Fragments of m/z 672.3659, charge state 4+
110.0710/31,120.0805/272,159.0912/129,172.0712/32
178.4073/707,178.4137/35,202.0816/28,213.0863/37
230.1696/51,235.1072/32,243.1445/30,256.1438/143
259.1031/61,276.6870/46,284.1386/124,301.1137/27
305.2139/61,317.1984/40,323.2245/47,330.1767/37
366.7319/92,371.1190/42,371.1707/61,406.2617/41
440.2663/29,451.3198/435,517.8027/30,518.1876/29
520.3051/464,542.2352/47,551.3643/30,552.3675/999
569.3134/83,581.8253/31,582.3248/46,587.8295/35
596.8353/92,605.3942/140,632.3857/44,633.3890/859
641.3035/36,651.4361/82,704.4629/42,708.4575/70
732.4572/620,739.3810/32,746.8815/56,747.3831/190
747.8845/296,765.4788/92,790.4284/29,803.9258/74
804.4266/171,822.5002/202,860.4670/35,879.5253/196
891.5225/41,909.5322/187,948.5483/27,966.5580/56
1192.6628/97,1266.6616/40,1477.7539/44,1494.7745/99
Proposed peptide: [TMTpro]-TNIVFSNGELDPWSGGGVTK[TMTpro]
Conf.: near certain, 99%
Competing matches: none in contention
Modified residues: a TMTpro tag on the N-terminus and a TMTpro tag on K20
Calculated monoisotopic mass: 2685.4259 Da
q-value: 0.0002
Protein match: Lysosomal Pro-X carboxypeptidase (PRCP, P42785)
Protein's organism: Homo sapiens
Neutral mass: 2685.434 Da
Order taken from the database: G8-E9, L10-D11, P12-W13
Peak annotations:
- 120.0805: immonium F
- 159.0912: immonium W
- 172.0712: int NG
- 202.0816: int SN
- 213.0863: int DP
- 235.1072: int FS
- 256.1438: int PW-CO
- 259.1031: int SNG
- 276.6870: y_2++
- 284.1386: int PW
- 301.1137: int NGE
- 305.2139: cleaved tag
- 371.1707: int PWS
- 406.2617: b_1
- 451.3198: y_1
- 520.3051: b_2
- 542.2352: int PWSGGG
- 552.3675: y_2
- 587.8295: y_9-H2O++
- 596.8353: y_9++
- 605.3942: a_3
- 633.3890: b_3
- 651.4361: y_3
- 704.4629: a_4
- 708.4575: y_4
- 732.4572: b_4
- 765.4788: y_5
- 803.9258: y_13++
- 822.5002: y_6
- 879.5253: b_5
- 891.5225: y_7-H2O
- 909.5322: y_7
- 948.5483: b_6-H2O
- 966.5580: b_6
- 1192.6628: y_9
- 1266.6616: b_9
- 1477.7539: b_11-NH3
- 1494.7745: b_11

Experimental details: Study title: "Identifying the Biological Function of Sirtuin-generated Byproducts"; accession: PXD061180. The sample comes from Homo sapiens. Proteins were digested with trypsin. Acquisition details: instrument Orbitrap Fusion Lumos, fragmentation HCD.